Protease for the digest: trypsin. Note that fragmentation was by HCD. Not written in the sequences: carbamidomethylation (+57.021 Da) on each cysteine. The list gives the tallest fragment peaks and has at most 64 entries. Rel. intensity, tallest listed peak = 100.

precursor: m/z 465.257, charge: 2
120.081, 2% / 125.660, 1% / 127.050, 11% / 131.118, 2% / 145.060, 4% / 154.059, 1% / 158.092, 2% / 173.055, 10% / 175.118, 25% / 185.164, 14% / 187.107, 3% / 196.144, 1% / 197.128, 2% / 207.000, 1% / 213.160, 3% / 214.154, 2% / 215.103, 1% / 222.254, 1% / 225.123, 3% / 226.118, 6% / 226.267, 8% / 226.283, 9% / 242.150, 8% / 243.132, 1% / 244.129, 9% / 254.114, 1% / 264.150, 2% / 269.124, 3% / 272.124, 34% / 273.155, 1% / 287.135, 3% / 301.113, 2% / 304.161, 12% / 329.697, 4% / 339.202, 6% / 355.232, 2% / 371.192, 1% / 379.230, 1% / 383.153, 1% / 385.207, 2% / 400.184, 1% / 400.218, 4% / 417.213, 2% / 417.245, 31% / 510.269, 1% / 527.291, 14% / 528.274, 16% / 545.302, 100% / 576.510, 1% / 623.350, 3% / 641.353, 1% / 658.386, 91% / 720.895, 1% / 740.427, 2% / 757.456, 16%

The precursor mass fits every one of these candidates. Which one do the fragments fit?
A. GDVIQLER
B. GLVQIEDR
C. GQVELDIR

A fits best.

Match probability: 0.99
Peak assignments:
y4 545.302
y5 658.386
b3 272.124
y3 417.245
y1 175.118
y6 757.456
y4-17 528.274
y4-18 527.291
int. VI-28 185.164
y2 304.161
b2 173.055
a3 244.129
int. IQ 242.150
a2 145.060
y3-17 400.218
y5^2+ 329.697
int. VI 213.160
y2-17 287.135
int. DV-28 187.107
int. LE-18 225.123
y1-17 158.092
int. IQL 355.232
int. IQ-28 214.154
b4 385.207
y4-18^2+ 264.150
y6-17 740.427
int. QLE 371.192
int. LE 243.132
y4^2+ 273.155
b3-18 254.114
int. DV 215.103
y6^2+ 379.230